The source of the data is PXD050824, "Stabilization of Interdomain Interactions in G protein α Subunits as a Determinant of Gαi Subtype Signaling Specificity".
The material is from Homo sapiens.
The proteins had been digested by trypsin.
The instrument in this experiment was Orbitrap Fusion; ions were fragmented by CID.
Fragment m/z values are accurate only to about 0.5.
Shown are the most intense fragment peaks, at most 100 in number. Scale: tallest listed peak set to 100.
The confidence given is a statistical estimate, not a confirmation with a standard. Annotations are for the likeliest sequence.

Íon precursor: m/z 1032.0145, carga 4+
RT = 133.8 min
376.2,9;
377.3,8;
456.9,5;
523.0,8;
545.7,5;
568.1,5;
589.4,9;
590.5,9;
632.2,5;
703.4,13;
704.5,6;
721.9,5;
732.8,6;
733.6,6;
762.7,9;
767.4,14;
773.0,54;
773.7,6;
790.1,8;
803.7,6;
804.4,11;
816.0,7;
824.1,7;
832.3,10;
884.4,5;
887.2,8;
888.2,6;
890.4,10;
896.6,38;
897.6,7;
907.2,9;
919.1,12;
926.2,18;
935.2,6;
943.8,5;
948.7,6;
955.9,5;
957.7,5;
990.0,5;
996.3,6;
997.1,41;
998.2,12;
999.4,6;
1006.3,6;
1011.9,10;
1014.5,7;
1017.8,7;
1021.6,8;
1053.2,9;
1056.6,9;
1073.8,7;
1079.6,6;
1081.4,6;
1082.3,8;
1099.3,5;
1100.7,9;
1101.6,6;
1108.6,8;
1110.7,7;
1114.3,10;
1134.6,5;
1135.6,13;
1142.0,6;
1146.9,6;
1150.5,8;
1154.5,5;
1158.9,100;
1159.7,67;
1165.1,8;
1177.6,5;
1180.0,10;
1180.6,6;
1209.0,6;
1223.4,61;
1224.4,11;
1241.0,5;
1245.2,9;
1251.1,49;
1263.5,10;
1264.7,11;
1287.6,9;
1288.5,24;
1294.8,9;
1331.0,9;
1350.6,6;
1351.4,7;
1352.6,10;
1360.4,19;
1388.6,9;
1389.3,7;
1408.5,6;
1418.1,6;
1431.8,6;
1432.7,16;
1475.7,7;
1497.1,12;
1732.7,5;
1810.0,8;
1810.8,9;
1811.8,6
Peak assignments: 376.2 -> y1 +K[TMT6plex], 589.4 -> y3 +NV, 890.4 -> y6 +SDV, 1177.6 -> y8 +WT, 1053.2 -> y15++, 1158.9 -> y18++ +PGG, 773.0 -> y18+++, 1223.4 -> y19++ +E, 1287.6 -> y20++ +E, 1331.0 -> y21++ +S, 1388.6 -> y23++ +GG, 926.2 -> y23+++, 1431.8 -> y24++ +S, 703.4 -> b4, 804.4 -> b5 +T, 1021.6 -> b7 +GC[Carbamidomethyl], 1134.6 -> b8 +L, 1263.5 -> b9 +E, 1350.6 -> b10 +S, 1810.0 -> b15, 704.5 -> b4 13C
Sequence: [TMT6plex]-DMNLTGC[Carbamidomethyl]LESGGSEEPGGIGVGEK[TMT6plex]DWTSDVNVK[TMT6plex]
Reliability: 0.99
PTMs: a TMT 6/10/11-plex tag on the N-terminus, carbamidomethylation on C7, a TMT 6/10/11-plex tag on K24 and a TMT 6/10/11-plex tag on K33
Elemental formula: C166[13C]12H285N42[15N]3O62S2
Calculated mass: 4124.0287 Da
Matched intensity: 32%
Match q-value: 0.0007
From protein: 182 kDa tankyrase-1-binding protein (TNKS1BP1, Q9C0C2)
Protein positions: 1202-1234
Taxon: Homo sapiens
Measured neutral mass: 4124.029 Da